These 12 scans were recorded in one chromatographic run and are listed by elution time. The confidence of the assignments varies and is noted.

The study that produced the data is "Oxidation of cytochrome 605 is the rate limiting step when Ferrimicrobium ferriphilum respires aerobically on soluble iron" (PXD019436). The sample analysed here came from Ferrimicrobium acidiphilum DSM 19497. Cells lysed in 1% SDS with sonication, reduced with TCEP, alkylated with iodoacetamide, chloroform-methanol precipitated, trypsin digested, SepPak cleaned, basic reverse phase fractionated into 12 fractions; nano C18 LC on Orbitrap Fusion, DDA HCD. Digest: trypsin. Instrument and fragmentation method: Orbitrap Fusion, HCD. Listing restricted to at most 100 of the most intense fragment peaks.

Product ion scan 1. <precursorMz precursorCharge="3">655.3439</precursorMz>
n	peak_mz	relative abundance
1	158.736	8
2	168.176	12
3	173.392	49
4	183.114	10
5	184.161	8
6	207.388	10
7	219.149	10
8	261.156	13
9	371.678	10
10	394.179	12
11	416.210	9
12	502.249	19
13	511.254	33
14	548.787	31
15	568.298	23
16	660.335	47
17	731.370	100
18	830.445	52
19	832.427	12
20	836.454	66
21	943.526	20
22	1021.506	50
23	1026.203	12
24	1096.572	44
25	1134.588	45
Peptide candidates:
- VFM[Oxidation]KPETTALVANN[Deamidated]AVNK | 45%
- VFM[Oxidation]KPETTALVAN[Deamidated]NAVNK | 40%
- none of these | 15%
These differ only in where the modification sits.
Source protein: Cyclic pyranopterin monophosphate synthase (moaC, A0A0D8FXC7)
Annotated peaks for the leading candidate: 219.149 -> a2 | 261.156 -> y2 | 394.179 -> b3 | 416.210 -> b7-H2O^2 | 502.249 -> b9-H2O^2 | 511.254 -> b9^2 | 660.335 -> y6 | 731.370 -> y7 | 830.445 -> y8 | 943.526 -> y9 | 1021.506 -> b9 | 1134.588 -> b10

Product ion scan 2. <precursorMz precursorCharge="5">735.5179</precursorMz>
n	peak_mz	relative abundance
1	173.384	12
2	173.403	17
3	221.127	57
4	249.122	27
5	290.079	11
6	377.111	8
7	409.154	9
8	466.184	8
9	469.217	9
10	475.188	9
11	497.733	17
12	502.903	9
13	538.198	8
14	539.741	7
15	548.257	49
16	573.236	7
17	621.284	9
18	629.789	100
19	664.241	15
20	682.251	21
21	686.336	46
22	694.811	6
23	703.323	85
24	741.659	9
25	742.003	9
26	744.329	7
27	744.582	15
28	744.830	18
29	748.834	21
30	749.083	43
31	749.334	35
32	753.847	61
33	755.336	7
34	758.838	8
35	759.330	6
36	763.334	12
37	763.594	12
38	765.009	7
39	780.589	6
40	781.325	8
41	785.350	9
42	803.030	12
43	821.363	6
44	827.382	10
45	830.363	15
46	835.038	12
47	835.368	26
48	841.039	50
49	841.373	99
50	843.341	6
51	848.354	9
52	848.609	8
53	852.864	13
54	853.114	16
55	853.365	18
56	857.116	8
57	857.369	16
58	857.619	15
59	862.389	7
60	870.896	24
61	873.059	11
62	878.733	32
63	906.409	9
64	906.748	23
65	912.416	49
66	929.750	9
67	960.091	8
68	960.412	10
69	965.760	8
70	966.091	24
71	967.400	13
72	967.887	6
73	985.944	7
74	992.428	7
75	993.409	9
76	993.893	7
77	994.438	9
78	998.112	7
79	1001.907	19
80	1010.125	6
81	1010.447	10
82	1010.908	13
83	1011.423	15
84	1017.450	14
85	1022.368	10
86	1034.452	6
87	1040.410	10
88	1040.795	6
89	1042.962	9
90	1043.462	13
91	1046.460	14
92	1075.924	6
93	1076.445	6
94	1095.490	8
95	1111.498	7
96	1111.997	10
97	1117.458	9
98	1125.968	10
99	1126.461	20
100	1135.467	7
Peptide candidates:
- TFC[Carbamidomethyl]Q[Deamidated]SGPC[Carbamidomethyl]TINNAHNTESFTFYTGNHPHNYR | 98%
PTMs: carbamidomethylation on C3, deamidation on Q4 and carbamidomethylation on C8
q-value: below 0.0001
Source protein: Uncharacterized protein (FEAC_24950, A0A0D8FU75)
Annotated peaks: 221.127 -> a2 | 249.122 -> b2 | 290.079 -> int C[Carbamidomethyl]Q[Deamidated] | 377.111 -> int C[Carbamidomethyl]Q[Deamidated]S | 409.154 -> b3 | 469.217 -> y7^2 | 497.733 -> y8^2 | 502.903 -> y12^3 | 538.198 -> b4 | 539.741 -> y9-NH3^2 | 548.257 -> y9^2 | 629.789 -> y10^2 | 664.241 -> b6-H2O | 682.251 -> b6 | 686.336 -> y5 | 694.811 -> y11-NH3^2 | 703.323 -> y11^2 | 753.847 -> y12^2 | 765.009 -> y19^3 | 803.030 -> y20^3 | 827.382 -> y13^2 | 841.039 -> y21^3 | 841.373 -> y21^3 iso1 | 843.341 -> b15-H2O^2 | 862.389 -> y14-NH3^2 | 870.896 -> y14^2 | 878.733 -> y22^3 | 912.416 -> y23^3 | 965.760 -> y24^3 | 966.091 -> y24^3 iso1 | 967.400 -> b17^2 | 985.944 -> y16^2 | 998.112 -> y25^3 | 1001.907 -> b18-H2O^2 | 1010.908 -> b18^2 | 1022.368 -> b9-H2O | 1034.452 -> y17-NH3^2 | 1042.962 -> y17^2 | 1043.462 -> y17^2 iso1 | 1075.924 -> b19-NH3^2 | 1111.498 -> y18^2 | 1111.997 -> y18^2 iso1 | 1125.968 -> b20-H2O^2 | 1126.461 -> b20-NH3^2

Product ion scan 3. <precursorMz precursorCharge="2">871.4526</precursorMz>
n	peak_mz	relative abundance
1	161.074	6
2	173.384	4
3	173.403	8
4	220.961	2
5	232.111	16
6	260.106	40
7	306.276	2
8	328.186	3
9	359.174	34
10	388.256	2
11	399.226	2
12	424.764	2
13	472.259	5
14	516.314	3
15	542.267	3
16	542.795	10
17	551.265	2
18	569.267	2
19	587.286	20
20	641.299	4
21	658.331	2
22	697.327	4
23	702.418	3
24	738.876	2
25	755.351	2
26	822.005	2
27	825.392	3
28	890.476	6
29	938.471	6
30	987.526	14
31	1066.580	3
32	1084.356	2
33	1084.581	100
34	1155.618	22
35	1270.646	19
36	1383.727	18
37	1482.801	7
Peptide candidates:
- [Carbamidomethyl]-MAVLDAPPGMSVQQIK | 60%
- M[Carbamidomethyl]AVLDAPPGMSVQQIK | 5%
- none of these | 35%
These differ only in where the modification sits.
Annotated peaks for the leading candidate: 161.074 -> a1 | 232.111 -> a2 | 260.106 -> b2 | 328.186 -> int VLD | 359.174 -> b3 | 388.256 -> y3 | 399.226 -> int AVLD | 472.259 -> b4 | 516.314 -> y4 | 542.795 -> y10^2 | 587.286 -> b5 | 702.418 -> y6 | 890.476 -> y8 | 987.526 -> y9 | 1066.580 -> y10-H2O | 1084.581 -> y10 | 1155.618 -> y11 | 1270.646 -> y12 | 1383.727 -> y13 | 1482.801 -> y14

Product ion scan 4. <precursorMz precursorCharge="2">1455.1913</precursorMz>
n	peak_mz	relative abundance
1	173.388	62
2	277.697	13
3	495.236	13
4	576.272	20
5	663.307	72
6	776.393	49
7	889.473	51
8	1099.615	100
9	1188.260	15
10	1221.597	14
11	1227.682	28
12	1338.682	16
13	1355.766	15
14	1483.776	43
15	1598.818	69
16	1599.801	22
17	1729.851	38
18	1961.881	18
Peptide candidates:
- FSPTTTLSNC[Carbamidomethyl]AMN[Deamidated]GAQQPILLSTDQGR | 90%
PTMs: carbamidomethylation on C10 and deamidation on N13
Source protein: Uncharacterized protein (FEAC_24340, A0A0D8FRA0)
Annotated peaks: 576.272 -> y5 | 663.307 -> y6 | 776.393 -> y7 | 889.473 -> y8 | 1099.615 -> y10 | 1227.682 -> y11 | 1338.682 -> y12-NH3 | 1483.776 -> y14 | 1598.818 -> y15 | 1729.851 -> y16

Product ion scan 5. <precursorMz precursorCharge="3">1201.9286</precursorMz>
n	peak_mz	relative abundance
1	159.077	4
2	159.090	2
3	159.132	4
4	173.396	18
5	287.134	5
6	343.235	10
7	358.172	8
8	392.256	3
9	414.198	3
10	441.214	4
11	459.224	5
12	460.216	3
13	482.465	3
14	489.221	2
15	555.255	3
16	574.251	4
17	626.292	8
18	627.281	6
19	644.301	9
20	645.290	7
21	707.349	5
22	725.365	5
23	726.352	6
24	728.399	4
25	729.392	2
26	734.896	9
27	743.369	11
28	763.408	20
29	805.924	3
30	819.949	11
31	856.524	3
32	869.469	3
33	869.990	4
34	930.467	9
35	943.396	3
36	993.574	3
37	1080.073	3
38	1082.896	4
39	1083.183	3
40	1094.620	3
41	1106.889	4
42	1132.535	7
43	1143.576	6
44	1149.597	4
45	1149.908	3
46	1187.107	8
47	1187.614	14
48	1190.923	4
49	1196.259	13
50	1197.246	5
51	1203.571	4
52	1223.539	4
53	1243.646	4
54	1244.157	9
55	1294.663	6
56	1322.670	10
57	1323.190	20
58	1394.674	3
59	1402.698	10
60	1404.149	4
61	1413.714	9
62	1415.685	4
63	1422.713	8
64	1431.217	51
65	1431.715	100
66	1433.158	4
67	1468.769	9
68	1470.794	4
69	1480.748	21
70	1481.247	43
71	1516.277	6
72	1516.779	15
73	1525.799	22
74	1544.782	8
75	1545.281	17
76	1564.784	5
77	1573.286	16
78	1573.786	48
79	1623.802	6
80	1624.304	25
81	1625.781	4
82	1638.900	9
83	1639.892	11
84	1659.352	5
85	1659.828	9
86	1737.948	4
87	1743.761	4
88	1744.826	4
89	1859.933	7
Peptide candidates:
- ASQATGGAVGC[Carbamidomethyl]GTISQYQQ[Deamidated]VLGPNYTHAVETLPVK | 35%
- ASQATGGAVGC[Carbamidomethyl]GTISQ[Deamidated]YQQVLGPNYTHAVETLPVK | 30%
- ASQATGGAVGC[Carbamidomethyl]GTISQYQ[Deamidated]QVLGPNYTHAVETLPVK | 30%
These differ only in where the modification sits.
Source protein: Foldase protein PrsA (prsA, A0A0D8FUV8)
Annotated peaks for the leading candidate: 159.077 -> b2 | 287.134 -> b3 | 343.235 -> y3 | 358.172 -> b4 | 441.214 -> b5-H2O | 459.224 -> b5 | 555.255 -> b7-H2O | 626.292 -> b8-H2O | 627.281 -> b8-NH3 | 644.301 -> b8 | 725.365 -> b9-H2O | 726.352 -> b9-NH3 | 734.896 -> y13^2 | 743.369 -> b9 | 763.408 -> y14^2 | 819.949 -> y15^2 | 856.524 -> y8 | 869.469 -> y16^2 | 943.396 -> b11-NH3 | 993.574 -> y9 | 1094.620 -> y10 | 1143.576 -> y20^2 | 1187.107 -> y21^2 | 1187.614 -> y21^2 iso1 | 1196.259 -> p-NH3^3 | 1243.646 -> y22^2 | 1244.157 -> y22^2 iso1 | 1322.670 -> y24^2 | 1402.698 -> y25^2 | 1422.713 -> y26-NH3^2 | 1431.217 -> y26^2 | 1431.715 -> y26^2 iso1 | 1468.769 -> y13 | 1480.748 -> y27^2 | 1481.247 -> y27^2 iso1 | 1516.277 -> y28^2 | 1516.779 -> y28^2 iso1 | 1525.799 -> y14 | 1544.782 -> y29^2 | 1545.281 -> y29^2 iso1 | 1564.784 -> y30-NH3^2 | 1573.286 -> y30^2 | 1573.786 -> y30^2 iso1 | 1623.802 -> y31^2 | 1638.900 -> y15 | 1639.892 -> y15 iso1 | 1659.352 -> y32^2 | 1737.948 -> y16

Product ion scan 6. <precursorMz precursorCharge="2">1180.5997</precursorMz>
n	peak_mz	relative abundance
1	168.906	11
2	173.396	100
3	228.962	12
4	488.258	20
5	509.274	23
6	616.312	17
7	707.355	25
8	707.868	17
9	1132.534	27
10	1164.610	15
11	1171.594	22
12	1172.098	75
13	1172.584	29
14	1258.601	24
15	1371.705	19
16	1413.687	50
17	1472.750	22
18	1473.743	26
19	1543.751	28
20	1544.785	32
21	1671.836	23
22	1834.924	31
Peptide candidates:
- QGNLLYQATLNSGAAQ[Deamidated]LGAAGAGGR | 55%
- QGNLLYQATLN[Deamidated]SGAAQLGAAGAGGR | 30%
- none of these | 15%
These differ only in where the modification sits.
Source protein: Flagellar hook protein FlgE (flgE, A0A0D8FTH9)
Annotated peaks for the leading candidate: 488.258 -> y6 | 509.274 -> b5-NH3 | 616.312 -> y8 | 1171.594 -> p-H2O^2 | 1172.098 -> p-NH3^2 | 1258.601 -> y15 | 1371.705 -> y16 | 1413.687 -> b14-H2O | 1472.750 -> y17 | 1473.743 -> y17 iso1 | 1671.836 -> y19 | 1834.924 -> y20

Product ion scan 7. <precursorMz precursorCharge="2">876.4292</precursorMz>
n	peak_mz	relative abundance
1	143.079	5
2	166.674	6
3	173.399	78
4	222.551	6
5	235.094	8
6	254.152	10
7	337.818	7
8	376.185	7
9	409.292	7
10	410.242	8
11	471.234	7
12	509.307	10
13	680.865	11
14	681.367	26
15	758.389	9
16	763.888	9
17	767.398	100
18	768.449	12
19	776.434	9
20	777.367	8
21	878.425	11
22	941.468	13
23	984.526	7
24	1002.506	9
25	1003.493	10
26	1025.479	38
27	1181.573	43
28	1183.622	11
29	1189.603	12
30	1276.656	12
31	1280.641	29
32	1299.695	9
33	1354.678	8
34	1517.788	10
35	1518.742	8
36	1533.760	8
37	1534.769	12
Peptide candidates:
- SMPGVVGVFTGKDLESE | 90%
PTMs: none
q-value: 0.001
Source protein: Carbon monoxide dehydrogenase large chain (cutL1, A0A0D8FW69)
Annotated peaks: 235.094 -> y2 | 254.152 -> int PGV | 410.242 -> int PGVVG | 509.307 -> int PGVVGV | 758.389 -> y15-H2O^2 | 767.398 -> y15^2 | 777.367 -> y7 | 878.425 -> y8 | 1025.479 -> y9 | 1181.573 -> y11 | 1280.641 -> y12 | 1517.788 -> b15

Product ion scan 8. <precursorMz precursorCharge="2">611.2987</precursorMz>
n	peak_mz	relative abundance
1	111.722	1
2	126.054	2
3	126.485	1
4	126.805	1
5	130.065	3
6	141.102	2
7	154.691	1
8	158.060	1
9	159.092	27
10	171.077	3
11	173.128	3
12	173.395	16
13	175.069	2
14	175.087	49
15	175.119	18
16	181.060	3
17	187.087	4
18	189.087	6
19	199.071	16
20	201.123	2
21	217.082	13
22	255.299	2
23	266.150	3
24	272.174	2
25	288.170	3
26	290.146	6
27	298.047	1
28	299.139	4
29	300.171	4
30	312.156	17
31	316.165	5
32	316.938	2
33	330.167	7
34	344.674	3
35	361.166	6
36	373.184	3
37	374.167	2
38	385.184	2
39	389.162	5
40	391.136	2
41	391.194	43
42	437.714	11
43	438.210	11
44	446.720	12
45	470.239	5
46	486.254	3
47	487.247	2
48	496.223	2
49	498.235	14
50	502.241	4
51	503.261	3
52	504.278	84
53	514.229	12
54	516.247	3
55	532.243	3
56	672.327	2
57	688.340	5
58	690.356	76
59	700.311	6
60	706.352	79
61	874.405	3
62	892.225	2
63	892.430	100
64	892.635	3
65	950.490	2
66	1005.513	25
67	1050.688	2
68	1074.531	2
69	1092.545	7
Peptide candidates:
- ESLWW[Oxidation]LTDR | 70%
- ESLW[Oxidation]WLTDR | 5%
- none of these | 25%
These differ only in where the modification sits.
Annotated peaks for the leading candidate: 159.092 -> imm(W) | 173.128 -> int SL-CO | 175.119 -> y1 | 189.087 -> a2 | 199.071 -> b2-H2O | 201.123 -> int SL | 217.082 -> b2 | 272.174 -> int LW-CO | 288.170 -> int W[Oxidation]L-CO | 290.146 -> y2 | 300.171 -> int LW | 312.156 -> b3-H2O | 316.165 -> int W[Oxidation]L | 330.167 -> b3 | 344.674 -> y5-H2O^2 | 361.166 -> int WW[Oxidation]-CO | 373.184 -> y3-H2O | 374.167 -> y3-NH3 | 389.162 -> int WW[Oxidation] | 391.194 -> y3 | 437.714 -> y6-H2O^2 | 438.210 -> y6-NH3^2 | 446.720 -> y6^2 | 487.247 -> y4-NH3 | 498.235 -> b4-H2O | 502.241 -> int LWW[Oxidation] | 503.261 -> y7^2 | 504.278 -> y4 | 516.247 -> b4 | 532.243 -> int W[Oxidation]LTD | 688.340 -> y5-H2O | 700.311 -> b5-H2O | 706.352 -> y5 | 892.430 -> y6 | 1005.513 -> y7 | 1074.531 -> y8-H2O | 1092.545 -> y8

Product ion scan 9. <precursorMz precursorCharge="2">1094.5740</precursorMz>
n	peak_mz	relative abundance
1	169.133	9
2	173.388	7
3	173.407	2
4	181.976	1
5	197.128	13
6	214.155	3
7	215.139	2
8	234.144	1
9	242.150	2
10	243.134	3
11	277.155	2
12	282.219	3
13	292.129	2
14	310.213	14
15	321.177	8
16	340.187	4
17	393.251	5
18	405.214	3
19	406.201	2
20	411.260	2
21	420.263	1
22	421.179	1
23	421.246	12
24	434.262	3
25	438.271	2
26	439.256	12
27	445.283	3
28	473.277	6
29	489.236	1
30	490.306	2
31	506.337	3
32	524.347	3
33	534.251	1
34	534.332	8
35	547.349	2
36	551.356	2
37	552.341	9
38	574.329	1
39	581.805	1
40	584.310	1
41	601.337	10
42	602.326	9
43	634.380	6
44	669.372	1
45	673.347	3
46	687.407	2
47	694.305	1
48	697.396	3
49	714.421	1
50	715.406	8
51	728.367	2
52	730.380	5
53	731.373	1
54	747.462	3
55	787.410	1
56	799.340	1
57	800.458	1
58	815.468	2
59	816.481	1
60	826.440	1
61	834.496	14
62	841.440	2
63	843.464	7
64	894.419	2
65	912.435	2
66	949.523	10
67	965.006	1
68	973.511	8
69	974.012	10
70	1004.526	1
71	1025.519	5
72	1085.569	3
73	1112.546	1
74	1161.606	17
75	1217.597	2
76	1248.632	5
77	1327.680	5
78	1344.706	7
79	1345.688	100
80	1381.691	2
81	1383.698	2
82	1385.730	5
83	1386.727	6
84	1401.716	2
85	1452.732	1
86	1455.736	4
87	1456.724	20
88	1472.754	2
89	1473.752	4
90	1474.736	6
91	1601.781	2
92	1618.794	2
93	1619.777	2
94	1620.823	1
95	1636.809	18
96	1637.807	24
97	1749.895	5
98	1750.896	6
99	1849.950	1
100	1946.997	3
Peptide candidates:
- Q[Deamidated]LPVIYQPSPDN[Deamidated]SISLISSK | 99%
PTMs: deamidation on Q1 and deamidation on N12
Source protein: Periplasmic oligopeptide-binding protein (oppA, A0A0D8FXN5)
Annotated peaks: 169.133 -> int PV-CO | 197.128 -> int PV | 215.139 -> a2 | 234.144 -> y2 | 243.134 -> b2 | 277.155 -> int IY | 292.129 -> int YQ | 310.213 -> int LPV | 321.177 -> y3 | 340.187 -> b3 | 405.214 -> int IYQ | 411.260 -> a4 | 421.246 -> b4-H2O | 434.262 -> y4 | 439.256 -> b4 | 473.277 -> int PVIY | 524.347 -> a5 | 534.332 -> b5-H2O | 547.349 -> y5 | 552.341 -> b5 | 601.337 -> int PVIYQ | 634.380 -> y6 | 673.347 -> y13^2 | 687.407 -> a6 | 697.396 -> b6-H2O | 715.406 -> b6 | 728.367 -> y14-H2O^2 | 747.462 -> y7 | 815.468 -> a7 | 816.481 -> y8-H2O | 826.440 -> b7-NH3 | 834.496 -> y8 | 843.464 -> b7 | 949.523 -> y9 | 965.006 -> y18-NH3^2 | 973.511 -> y18^2 | 974.012 -> y18^2 iso1 | 1085.569 -> p-H2O^2 | 1161.606 -> y11 | 1248.632 -> y12 | 1327.680 -> y13-H2O | 1345.688 -> y13 | 1455.736 -> y14-H2O | 1456.724 -> y14-NH3 | 1473.752 -> y14 | 1618.794 -> y15-H2O | 1619.777 -> y15-NH3 | 1636.809 -> y15 | 1637.807 -> y15 iso1 | 1749.895 -> y16 | 1750.896 -> y16 iso1 | 1849.950 -> b17-H2O

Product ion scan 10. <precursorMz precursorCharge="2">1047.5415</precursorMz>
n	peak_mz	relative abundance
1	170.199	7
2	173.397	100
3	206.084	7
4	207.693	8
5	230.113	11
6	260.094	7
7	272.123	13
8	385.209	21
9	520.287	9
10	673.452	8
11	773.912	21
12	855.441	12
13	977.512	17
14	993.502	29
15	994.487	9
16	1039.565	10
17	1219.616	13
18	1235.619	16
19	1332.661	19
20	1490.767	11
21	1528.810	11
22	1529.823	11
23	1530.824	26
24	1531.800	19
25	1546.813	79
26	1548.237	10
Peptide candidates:
- GVDLYPTLELP[Oxidation]VGETATFR | 25%
- GVDLYP[Oxidation]TLELPVGETATFR | 10%
- none of these | 65%
These differ only in where the modification sits.
Annotated peaks for the leading candidate: 272.123 -> b3 | 385.209 -> b4 | 773.912 -> y14^2 | 855.441 -> y15^2 | 993.502 -> y9 | 1235.619 -> y11 | 1528.810 -> y14-H2O | 1529.823 -> y14-H2O iso1 | 1546.813 -> y14

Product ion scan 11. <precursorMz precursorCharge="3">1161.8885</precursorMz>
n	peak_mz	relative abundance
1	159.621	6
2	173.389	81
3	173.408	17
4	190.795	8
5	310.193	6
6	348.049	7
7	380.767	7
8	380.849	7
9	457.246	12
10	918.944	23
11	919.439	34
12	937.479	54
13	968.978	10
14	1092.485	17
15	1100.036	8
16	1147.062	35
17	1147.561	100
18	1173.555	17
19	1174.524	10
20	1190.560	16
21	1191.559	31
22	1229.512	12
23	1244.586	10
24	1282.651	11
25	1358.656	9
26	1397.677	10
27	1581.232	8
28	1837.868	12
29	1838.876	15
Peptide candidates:
- EN[Deamidated]DLLN[Deamidated]LYDVPPYVPNTQDSGSIPFVDFANK | 30%
- EN[Deamidated]DLLNLYDVPPYVPNTQ[Deamidated]DSGSIPFVDFANK | 10%
- ENDLLN[Deamidated]LYDVPPYVPNTQ[Deamidated]DSGSIPFVDFANK | 5%
- EN[Deamidated]DLLNLYDVPPYVPN[Deamidated]TQDSGSIPFVDFANK | 5%
- none of these | 50%
These differ only in where the modification sits.
Annotated peaks for the leading candidate: 457.246 -> int VPPY | 918.944 -> y17^2 | 919.439 -> y17^2 iso1 | 937.479 -> y8 | 1092.485 -> b9 | 1147.062 -> y21^2 | 1174.524 -> b10-NH3

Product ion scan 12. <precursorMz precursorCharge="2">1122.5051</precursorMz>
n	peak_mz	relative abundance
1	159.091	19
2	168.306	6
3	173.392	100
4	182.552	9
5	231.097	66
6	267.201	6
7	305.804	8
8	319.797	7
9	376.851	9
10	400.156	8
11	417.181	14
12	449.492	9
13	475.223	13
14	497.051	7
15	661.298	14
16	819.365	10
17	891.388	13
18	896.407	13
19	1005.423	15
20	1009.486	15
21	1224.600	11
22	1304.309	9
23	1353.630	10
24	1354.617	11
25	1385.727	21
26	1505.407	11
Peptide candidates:
- VLDYEEFLSGAEPTFEWPD | 90%
PTMs: none
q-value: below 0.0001
Source protein: Long-chain-fatty-acid--CoA ligase (FEAC_23600, A0A0D8FRX7)
Annotated peaks: 159.091 -> imm(W) | 231.097 -> y2 | 417.181 -> y3 | 475.223 -> int EPTF | 661.298 -> int PTFEW | 891.388 -> y7 | 896.407 -> b7 | 1009.486 -> b8 | 1224.600 -> b11 | 1353.630 -> b12